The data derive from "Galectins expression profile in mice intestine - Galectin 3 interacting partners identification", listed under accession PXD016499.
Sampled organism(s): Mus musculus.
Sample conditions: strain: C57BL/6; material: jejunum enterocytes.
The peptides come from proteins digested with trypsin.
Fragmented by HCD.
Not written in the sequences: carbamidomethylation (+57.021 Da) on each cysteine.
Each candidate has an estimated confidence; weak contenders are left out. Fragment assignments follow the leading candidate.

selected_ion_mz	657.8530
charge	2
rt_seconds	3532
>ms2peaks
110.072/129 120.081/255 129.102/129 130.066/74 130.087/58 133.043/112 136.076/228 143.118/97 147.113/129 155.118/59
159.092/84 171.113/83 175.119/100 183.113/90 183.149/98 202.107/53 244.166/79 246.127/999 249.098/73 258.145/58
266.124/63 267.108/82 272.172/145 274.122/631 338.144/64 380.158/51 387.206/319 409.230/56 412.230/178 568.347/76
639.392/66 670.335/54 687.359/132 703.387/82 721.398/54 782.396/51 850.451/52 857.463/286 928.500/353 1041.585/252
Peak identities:
y1 +K 147.113
y3 +HQ 412.230
y5 +FQ 687.359
y7 +GL 857.463
y8 +A 928.500
y9 +L 1041.585
b2 +CL 274.122
b3 +L 387.206
y1-H2O 129.102
y1-NH3 130.087
y2-NH3 258.145
y5-NH3 670.335
a1 133.043
a2 246.127
int. GL-CO 143.118
int. GL 171.113
int. QH 266.124
H immonium 110.072
F immonium 120.081
Candidate: CLLAGLFQHQK
Conf.: 0.99
Modified residues: only the fixed ones; Monoisotopic mass: 1313.6914 Da; Explained intensity: 72%; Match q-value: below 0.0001; Source protein: Lysophosphatidic acid phosphatase type 6 (Acp6, Q8BP40); Protein positions: 168-178; Neutral mass: 1313.691 Da